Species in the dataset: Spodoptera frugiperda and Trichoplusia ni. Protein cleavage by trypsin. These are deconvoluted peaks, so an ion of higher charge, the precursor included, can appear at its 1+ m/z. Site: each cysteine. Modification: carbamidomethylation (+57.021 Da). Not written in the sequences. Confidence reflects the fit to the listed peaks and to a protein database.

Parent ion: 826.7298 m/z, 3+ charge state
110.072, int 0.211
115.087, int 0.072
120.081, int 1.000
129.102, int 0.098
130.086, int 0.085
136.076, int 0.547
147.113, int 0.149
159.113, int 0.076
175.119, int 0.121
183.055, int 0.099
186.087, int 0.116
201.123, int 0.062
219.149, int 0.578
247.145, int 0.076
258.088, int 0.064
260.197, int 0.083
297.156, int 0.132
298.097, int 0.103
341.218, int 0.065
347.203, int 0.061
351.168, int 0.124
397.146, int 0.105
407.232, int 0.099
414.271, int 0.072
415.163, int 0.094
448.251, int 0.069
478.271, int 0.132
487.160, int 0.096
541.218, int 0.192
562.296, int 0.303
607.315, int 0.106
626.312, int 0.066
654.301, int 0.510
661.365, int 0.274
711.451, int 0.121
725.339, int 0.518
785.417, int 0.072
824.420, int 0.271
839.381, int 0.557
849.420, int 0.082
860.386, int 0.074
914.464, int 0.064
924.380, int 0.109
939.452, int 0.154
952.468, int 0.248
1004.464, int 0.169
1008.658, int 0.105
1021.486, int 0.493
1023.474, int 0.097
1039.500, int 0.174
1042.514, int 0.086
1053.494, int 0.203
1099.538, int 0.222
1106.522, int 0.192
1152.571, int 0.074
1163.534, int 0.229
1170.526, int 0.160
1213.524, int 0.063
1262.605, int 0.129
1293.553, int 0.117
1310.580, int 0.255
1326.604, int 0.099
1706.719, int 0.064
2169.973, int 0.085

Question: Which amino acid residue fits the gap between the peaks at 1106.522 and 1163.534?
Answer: Peak-to-peak difference 57.012; matches glycine (G), residue mass 57.021.

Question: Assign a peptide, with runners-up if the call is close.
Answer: HCATALANLSLYGGAENQEAM(+15.99)IK
Match probability: 99%

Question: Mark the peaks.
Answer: 147.113: y1 | 260.197: y2 | 407.232: y3 | 478.271: y4 | 607.315: y5 | 849.420: y7 | 1106.522: y10 | 1163.534: y11 | 1326.604: y12 | 298.097: b2 | 541.218: b5 | 654.301: b6 | 725.339: b7 | 839.381: b8 | 952.468: b9 | 1039.500: b10 | 1152.571: b11 | 129.102: y1-H2O | 130.086: y1-NH3 | 414.271: y4-CH4SO | 785.417: y7-CH4SO | 914.464: y8-CH4SO | 1042.514: y10-CH4SO | 1099.538: y11-CH4SO | 1262.605: y12-CH4SO | 1021.486: b10-H2O | 626.312: a6 | 186.087: int. AN | 201.123: int. LS | 110.072: immonium H | 136.076: immonium Y